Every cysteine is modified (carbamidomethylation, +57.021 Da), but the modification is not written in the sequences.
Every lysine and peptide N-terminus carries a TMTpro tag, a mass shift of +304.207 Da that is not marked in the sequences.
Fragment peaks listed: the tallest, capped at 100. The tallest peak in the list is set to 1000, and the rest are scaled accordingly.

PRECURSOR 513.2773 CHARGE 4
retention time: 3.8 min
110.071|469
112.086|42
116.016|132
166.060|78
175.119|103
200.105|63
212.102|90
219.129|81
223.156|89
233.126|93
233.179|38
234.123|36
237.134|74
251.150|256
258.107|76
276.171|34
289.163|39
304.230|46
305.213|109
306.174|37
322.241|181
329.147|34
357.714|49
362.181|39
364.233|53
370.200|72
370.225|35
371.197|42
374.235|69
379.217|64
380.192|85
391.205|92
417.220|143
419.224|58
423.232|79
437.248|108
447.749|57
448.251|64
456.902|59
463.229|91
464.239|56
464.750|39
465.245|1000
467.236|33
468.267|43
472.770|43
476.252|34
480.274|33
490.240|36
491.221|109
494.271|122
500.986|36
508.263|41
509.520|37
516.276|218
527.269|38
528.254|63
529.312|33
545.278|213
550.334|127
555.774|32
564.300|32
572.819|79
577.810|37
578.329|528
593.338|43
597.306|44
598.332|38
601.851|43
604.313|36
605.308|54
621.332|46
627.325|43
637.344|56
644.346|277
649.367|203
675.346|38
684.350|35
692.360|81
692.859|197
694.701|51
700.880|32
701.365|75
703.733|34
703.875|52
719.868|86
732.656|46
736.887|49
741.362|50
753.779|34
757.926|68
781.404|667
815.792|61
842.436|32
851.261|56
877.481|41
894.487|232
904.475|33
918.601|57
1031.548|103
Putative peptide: CLAQELHLHVQQNR
Est. probability: 0.99
Mods: only the fixed ones
Chemical formula: C81[13C]7H145N27[15N]2O25S
Precursor mass error: -3.0 ppm
Intensity explained: 66%
Cleavages seen: 13 of 13
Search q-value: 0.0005
Source protein: Myotubularin-related protein 5 (SBF1, O95248)
Organism: Homo sapiens
Measured neutral mass: 2049.080 Da
Residues the ladder does not order: none
Peak assignments:
| m/z | ion |
|---|---|
| 465.245 | b1+ |
| 781.404 | y6+ |
| 578.329 | b2+ |
| 110.071 | imm H |
| 644.346 | y5+ |
| 251.150 | internal LH |
| 894.487 | y7+ |
| 516.276 | y8++ |
| 545.278 | y4+ |
| 649.367 | b3+ |
| 692.859 | y11-NH3++ |
| 417.220 | y3+ |
| 550.334 | a2+ |
| 305.213 | whole tag |
| 437.248 | a1+ |
| 1031.548 | y8+ |
| 175.119 | y1+ |
| 391.205 | y6++ |
| 223.156 | internal LH-CO |
| 380.192 | internal ELH |
| 692.360 | y11-H2O++ |
| 572.819 | y9++ |
| 258.107 | internal QE |
| 701.365 | y11++ |
| 237.134 | internal HV |
| 448.251 | y7++ M+1 |
| 200.105 | internal AQ |
| 528.254 | y4-NH3+ |
| 447.749 | y7++ |
| 637.344 | y10++ |
| 364.233 | internal LHL |
| 703.875 | b9++ |
| 736.887 | y12++ |
| 627.325 | y5-NH3+ |
| 112.086 | imm R-NH3 |
| 289.163 | y2+ |
| 362.181 | internal ELH-H2O |
| 527.269 | y4-H2O+ |
| 329.147 | internal AQE |
| 564.300 | y9-NH3++ |

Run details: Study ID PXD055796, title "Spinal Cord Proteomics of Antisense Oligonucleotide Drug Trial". The sample was taken from Homo sapiens. The sample: run type: fraction series; material: spinal cord tissue; extract: high-pH reversed-phase peptide fraction; fraction: 86. enzyme=trypsin. Instrument used: Orbitrap Astral. Fragmentation used: HCD.